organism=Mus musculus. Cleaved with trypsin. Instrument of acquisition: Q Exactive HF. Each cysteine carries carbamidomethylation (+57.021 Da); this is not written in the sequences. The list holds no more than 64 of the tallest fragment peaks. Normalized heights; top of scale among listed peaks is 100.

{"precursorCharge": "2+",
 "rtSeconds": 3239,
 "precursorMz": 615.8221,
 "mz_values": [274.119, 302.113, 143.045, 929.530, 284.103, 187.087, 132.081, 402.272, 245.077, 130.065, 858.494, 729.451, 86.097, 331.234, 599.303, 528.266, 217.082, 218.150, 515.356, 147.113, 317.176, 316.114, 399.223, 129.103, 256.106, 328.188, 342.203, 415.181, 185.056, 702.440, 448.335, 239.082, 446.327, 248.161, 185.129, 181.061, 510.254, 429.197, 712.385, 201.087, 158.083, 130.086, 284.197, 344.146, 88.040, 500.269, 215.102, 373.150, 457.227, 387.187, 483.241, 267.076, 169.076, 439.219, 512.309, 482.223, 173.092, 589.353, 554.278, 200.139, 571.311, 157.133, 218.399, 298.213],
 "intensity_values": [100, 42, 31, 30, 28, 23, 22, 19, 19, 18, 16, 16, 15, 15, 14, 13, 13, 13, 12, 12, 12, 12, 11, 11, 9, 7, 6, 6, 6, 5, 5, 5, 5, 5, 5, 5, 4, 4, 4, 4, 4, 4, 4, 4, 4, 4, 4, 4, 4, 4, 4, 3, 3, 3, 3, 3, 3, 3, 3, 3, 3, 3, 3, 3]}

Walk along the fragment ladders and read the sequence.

From precursor m/z 615.8221 and charge 2+, the neutral mass comes to 1229.630 Da.

Start at 19.018 (water plus a proton) and follow the y series from the C-terminus:
y1 147.113: +128.095 = K
y2 218.150: +71.037 = A
y3 331.234: +113.084 = L/I
y4 402.272: +71.038 = A
y5 515.356: +113.084 = L/I
y7 729.451: +214.095 = maybe D + V; order not shown
y8 858.494: +129.043 = E
y9 929.530: +71.036 = A
Delta mass, final y ion to intact peptide (MH+): 301.11 = maybe D + W; order not shown

b ions: N-terminus first, starting mass one proton (1.007):
b2 302.113: +301.106 = maybe D + W; order not shown
b3 373.150: +71.037 = A

Partial sequence: (301.106 Da)AE(214.095 Da)LALAK. L = Leu or Ile.

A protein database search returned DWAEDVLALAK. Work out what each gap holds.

301.106 Da is DW, whose residues add up to 301.106.
214.095 Da is DV, whose residues add up to 214.095.
The peptide's calculated mass is 1229.629 Da.

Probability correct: 99%
Peak annotations: 86.097 (imm(L/I)), 88.040 (a1), 129.103 (y1-H2O), 130.086 (y1-NH3), 147.113 (y1), 157.133 (int LA-CO), 173.092 (int AE-CO), 185.129 (int LA), 200.139 (y2-H2O), 201.087 (int AE), 215.102 (int DV), 217.082 (int ED-CO), 218.150 (y2), 245.077 (int ED), 274.119 (a2), 284.103 (b2-H2O), 284.197 (int VLA), 298.213 (int LAL), 302.113 (b2), 316.114 (int AED), 328.188 (int DVL), 331.234 (y3), 344.146 (int EDV), 373.150 (b3), 399.223 (int DVLA), 402.272 (y4), 415.181 (int AEDV), 457.227 (int EDVL), 515.356 (y5), 729.451 (y7), 858.494 (y8), 929.530 (y9)